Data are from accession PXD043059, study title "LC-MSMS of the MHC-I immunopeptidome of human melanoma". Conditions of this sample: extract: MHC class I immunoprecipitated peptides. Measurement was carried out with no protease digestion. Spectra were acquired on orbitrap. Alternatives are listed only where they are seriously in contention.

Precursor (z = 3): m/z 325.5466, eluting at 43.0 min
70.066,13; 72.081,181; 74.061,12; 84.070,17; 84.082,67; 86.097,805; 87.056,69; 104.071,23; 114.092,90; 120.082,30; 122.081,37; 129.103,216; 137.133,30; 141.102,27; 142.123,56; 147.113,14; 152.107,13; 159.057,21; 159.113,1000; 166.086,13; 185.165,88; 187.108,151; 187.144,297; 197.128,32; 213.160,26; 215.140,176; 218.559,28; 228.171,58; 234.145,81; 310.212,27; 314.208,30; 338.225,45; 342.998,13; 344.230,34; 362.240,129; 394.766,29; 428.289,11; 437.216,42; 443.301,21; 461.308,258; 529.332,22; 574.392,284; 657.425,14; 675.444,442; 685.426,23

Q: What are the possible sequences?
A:
1. SVITIVKSK: 0.99

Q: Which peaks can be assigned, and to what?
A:
147.113	y(1)
74.061	y(1)²⁺
234.145	y(2)
362.240	y(3)
461.308	y(4)
574.392	y(5)
675.444	y(6)
338.225	y(6)²⁺
394.766	y(7)²⁺
187.108	b(2)
129.103	y(1)-H2O
344.230	y(3)-H2O
443.301	y(4)-H2O
657.425	y(6)-H2O
159.113	a(2)
185.165	int VI-CO
187.144	int IT-CO
197.128	int IT-H2O
213.160	int VI
215.140	int IT
228.171	int VK
314.208	int VIT
428.289	int IVKS
72.081	Imm-V
84.082	Imm-K-NH3
86.097	Imm-L/I

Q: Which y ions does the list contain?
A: y1, y2, y3, y4, y5, y6 and y7.

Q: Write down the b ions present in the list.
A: b2.